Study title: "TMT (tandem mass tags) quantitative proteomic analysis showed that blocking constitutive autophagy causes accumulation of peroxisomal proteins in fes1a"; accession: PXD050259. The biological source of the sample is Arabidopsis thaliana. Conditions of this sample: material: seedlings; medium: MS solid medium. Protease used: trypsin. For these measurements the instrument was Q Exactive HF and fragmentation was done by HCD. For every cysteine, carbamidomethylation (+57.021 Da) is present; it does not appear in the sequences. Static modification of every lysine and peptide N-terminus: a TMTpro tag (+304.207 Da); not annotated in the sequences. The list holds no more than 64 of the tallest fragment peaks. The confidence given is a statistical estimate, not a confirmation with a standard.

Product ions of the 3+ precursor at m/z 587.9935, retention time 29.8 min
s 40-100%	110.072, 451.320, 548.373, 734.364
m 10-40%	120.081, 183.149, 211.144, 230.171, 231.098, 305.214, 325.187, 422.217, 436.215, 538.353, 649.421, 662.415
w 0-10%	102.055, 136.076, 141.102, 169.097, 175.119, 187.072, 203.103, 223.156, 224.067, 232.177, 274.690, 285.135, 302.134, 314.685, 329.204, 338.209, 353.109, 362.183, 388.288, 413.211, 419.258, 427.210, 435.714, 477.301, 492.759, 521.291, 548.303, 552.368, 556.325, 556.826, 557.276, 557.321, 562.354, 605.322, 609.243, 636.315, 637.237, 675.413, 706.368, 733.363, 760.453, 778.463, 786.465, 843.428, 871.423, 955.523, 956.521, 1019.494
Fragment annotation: 102.055 is immonium E | 110.072 is immonium H | 187.072 is int(EG) | 305.214 is cleaved tag | 419.258 is b1 | 427.210 is b5-H2O++ | 436.215 is b5++ | 451.320 is y1 | 492.759 is b6++ | 548.303 is b2 | 552.368 is y2 | 557.276 is b7++ | 605.322 is b3 | 649.421 is y3 | 706.368 is a4 | 734.364 is b4 | 760.453 is y4-H2O | 778.463 is y4 | 843.428 is a5 | 871.423 is b5
Likeliest peptide: NEGEHIEPTK, probability 99%
PTMs: only the fixed ones | Backbone bonds with an ion: 9 of 9 | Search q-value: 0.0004 | Residues whose order the peaks leave open: none